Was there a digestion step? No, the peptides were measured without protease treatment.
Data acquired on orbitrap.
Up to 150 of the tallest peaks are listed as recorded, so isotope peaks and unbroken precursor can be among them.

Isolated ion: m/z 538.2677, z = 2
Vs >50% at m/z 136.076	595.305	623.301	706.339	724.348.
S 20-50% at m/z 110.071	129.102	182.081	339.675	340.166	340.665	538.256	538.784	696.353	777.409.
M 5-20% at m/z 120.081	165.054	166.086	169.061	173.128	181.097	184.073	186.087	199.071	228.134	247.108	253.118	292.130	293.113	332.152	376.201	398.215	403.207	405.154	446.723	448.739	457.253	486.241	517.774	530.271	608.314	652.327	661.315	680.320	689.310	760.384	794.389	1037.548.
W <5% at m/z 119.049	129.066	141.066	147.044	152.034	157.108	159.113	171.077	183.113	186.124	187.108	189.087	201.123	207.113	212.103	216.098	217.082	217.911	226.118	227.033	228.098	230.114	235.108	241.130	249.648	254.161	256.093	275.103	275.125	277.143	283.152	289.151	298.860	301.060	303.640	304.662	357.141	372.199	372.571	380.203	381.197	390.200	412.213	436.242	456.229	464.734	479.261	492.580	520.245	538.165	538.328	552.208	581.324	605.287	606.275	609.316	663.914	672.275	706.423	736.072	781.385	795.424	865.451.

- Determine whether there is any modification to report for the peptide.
  Nope.

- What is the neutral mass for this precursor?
  1074.521 Da, from (m/z − 1.00728) × 2.

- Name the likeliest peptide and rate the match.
  - SQRNHTVSF (almost certain)

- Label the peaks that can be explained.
  110.071 [Imm-H]; 120.081 [Imm-F]; 166.086 [y1]; 199.071 [b2-NH3]; 216.098 [b2]; 235.108 [y2-H2O]; 253.118 [y2]; 303.640 [b5-NH3++]; 372.199 [b3]; 403.207 [b7-H2O++]; 412.213 [b7++]; 446.723 [b8-H2O++]; 486.241 [b4]; 595.305 [a5]; 605.287 [b5-H2O]; 606.275 [b5-NH3]; 623.301 [b5]; 696.353 [a6]; 706.339 [b6-H2O]; 724.348 [b6]

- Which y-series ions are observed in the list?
  y1 and y2.

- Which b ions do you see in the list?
  b2, b3, b4, b5, b6 and b7.

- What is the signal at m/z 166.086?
  Peak at m/z 166.086, assigned y1: the last residue (F), charge 1+.